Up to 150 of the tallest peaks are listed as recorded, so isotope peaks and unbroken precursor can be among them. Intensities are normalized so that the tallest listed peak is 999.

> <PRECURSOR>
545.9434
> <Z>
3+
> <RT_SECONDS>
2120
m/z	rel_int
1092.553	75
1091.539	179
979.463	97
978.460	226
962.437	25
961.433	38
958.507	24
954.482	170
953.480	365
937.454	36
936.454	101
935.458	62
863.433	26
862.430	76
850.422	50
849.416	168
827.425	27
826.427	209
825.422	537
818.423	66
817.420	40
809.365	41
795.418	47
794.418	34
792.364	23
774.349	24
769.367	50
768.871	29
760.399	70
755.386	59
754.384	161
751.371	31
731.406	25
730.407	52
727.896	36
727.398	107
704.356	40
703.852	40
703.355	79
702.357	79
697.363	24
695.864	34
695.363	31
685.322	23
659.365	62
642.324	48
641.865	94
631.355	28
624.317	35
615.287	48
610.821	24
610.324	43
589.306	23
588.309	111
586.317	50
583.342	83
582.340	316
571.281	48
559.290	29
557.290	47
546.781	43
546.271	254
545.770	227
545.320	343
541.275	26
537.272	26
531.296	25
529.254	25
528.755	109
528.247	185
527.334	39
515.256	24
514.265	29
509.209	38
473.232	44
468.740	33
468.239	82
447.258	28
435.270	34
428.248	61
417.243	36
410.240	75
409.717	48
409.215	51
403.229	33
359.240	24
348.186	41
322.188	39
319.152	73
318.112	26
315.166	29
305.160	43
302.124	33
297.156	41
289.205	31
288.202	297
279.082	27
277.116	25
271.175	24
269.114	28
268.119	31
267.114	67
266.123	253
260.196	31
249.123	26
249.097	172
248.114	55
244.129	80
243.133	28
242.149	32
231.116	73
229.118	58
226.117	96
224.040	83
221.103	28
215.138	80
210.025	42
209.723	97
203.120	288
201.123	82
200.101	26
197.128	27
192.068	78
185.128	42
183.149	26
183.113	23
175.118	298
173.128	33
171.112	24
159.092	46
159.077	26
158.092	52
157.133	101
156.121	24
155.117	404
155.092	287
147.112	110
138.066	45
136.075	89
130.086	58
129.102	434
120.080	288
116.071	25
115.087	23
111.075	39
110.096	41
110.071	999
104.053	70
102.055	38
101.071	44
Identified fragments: 101.071 imm. Q; 102.055 imm. E; 104.053 imm. M; 120.080 imm. F; 158.092 y1-17; 175.118 y1; 203.120 a2; 231.116 b2; 271.175 y2-17; 288.202 y2; 289.205 y2 iso1; 315.166 internal ADK; 318.112 internal MAD; 403.229 y3; 428.248 internal ADKL; 514.265 y4-17; 528.247 b5-17; 529.254 b5-17 iso1; 537.272 y9-18(2+); 571.281 y5-17; 588.309 y5; 610.324 y10(2+); 610.821 y10(2+) iso1; 685.322 y6-17; 702.357 y6; 768.871 y13(2+); 769.367 y13(2+) iso1; 849.416 y7; 850.422 y7 iso1; 961.433 y8-17; 962.437 y8-17 iso1; 978.460 y8; 979.463 y8 iso1; 1091.539 y9
What it could be: {"VMADKLEFNGQDLR": "near certain"}
Modifications: none
Precursor error: -0.2 ppm
Bonds covered: 11 of 13
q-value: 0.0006
Order not fixed by the main ion series: A3-D4, G10-Q11

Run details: The digestion used trypsin. Mass spectrometer: Q Exactive HF.